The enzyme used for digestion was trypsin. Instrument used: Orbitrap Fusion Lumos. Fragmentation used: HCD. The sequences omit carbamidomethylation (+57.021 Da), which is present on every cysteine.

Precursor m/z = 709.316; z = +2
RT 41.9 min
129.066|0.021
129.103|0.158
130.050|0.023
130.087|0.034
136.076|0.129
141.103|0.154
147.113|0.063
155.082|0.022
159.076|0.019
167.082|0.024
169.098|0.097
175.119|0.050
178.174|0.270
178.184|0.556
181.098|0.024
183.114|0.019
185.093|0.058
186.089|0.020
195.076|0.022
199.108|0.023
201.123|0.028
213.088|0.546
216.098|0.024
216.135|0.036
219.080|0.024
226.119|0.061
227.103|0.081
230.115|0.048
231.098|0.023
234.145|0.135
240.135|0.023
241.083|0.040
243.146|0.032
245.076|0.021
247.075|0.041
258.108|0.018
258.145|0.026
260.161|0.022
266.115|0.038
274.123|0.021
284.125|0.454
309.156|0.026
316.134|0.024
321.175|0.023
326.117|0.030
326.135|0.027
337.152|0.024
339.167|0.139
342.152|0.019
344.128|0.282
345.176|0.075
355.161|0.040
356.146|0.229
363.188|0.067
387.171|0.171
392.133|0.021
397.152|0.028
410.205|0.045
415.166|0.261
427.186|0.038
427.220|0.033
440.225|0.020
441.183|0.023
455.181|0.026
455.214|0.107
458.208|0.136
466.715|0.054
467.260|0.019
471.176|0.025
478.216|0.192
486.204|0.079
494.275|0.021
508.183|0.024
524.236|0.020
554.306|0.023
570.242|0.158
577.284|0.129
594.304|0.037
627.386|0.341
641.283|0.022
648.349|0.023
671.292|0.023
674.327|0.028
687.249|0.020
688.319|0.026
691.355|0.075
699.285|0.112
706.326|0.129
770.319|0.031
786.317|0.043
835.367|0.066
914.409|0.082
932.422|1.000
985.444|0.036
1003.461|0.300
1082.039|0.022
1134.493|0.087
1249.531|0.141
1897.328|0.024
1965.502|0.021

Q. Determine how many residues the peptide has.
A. Peptide length = 13 residues.

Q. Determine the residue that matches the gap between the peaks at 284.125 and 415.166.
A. The step is 131.041; methionine (M) has residue mass 131.040 and matches it.

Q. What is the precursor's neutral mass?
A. Mass (neutral) 1416.617 Da, computed as (m/z − 1.00728) × 2.

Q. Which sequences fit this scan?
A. APDMAPEEVDESK, almost certain, 99%

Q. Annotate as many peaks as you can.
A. {"y1-H2O": 129.103, "y1-NH3": 130.087, "a2": 141.103, "y1": 147.113, "b2": 169.098, "PD-CO internal": 185.093, "PE-CO internal": 199.108, "PD internal": 213.088, "y2-H2O": 216.135, "DM-CO internal": 219.080, "PE internal": 227.103, "y2": 234.145, "DE internal": 245.076, "DM internal": 247.075, "b3-H2O": 266.115, "b3": 284.125, "PDM internal": 344.128, "y3-H2O": 345.176, "PEE internal": 356.146, "y3": 363.188, "a4": 387.171, "b4-H2O": 397.152, "b4": 415.166, "APEE internal": 427.186, "PEEV internal": 455.214, "a5": 458.208, "y8++": 466.715, "y4": 478.216, "b5": 486.204, "PEEVD internal": 570.242, "y5": 577.284, "y6-H2O": 688.319, "PEEVDE internal": 699.285, "y6": 706.326, "y7": 835.367, "y8-H2O": 914.409, "y8": 932.422, "y9-H2O": 985.444, "y9": 1003.461, "y10": 1134.493, "y11": 1249.531}

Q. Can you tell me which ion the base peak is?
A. At m/z 932.422: y8, corresponding to the last 8 residues (PEEVDESK), charge 1+.

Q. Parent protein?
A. Neurabin-2 (Ppp1r9b, Q6R891, Mus musculus), residues 371 to 383.

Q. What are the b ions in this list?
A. b2, b3, b4 and b5.

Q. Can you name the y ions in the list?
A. y1, y2, y3, y4, y5, y6, y7, y8, y9, y10 and y11.